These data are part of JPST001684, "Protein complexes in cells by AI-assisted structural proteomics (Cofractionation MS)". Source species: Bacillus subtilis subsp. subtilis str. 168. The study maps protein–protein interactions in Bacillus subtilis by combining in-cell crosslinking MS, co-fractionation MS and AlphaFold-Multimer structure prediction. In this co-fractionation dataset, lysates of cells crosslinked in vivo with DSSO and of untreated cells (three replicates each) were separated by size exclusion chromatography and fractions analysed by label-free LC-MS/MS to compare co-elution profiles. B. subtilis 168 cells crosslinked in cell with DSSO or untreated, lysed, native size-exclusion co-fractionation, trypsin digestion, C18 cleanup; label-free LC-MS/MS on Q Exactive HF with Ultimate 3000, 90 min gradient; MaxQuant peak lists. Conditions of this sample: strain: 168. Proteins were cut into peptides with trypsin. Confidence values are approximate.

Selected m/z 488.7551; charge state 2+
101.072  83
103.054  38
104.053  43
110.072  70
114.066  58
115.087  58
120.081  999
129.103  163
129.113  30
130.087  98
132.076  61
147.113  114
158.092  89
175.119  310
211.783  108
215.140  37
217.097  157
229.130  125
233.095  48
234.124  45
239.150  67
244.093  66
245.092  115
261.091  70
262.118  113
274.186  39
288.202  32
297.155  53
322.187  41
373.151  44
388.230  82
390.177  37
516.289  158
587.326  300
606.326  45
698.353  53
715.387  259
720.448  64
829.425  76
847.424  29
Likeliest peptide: FNQAQNVR
How sure: 0.90
Mods: none
Formula: C41H65N15O13
Mass error: +7.2 ppm
Bonds covered: 7 of 7
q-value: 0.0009
From protein: Transcription termination/antitermination protein NusA (nusA, P32727)
Position in protein: 39-46
Species: Bacillus subtilis
Peptide ends: one end was not made by the enzyme
Annotation: 101.072: immonium Q, 120.081: immonium F, 129.113: immonium R, 158.092: y1-NH3+, 175.119: y1+, 234.124: a2+, 245.092: b2-NH3+, 262.118: b2+, 274.186: y2+, 373.151: b3-NH3+, 388.230: y3+, 390.177: b3+, 516.289: y4+, 587.326: y5+, 698.353: y6-NH3+, 715.387: y6+, 829.425: y7+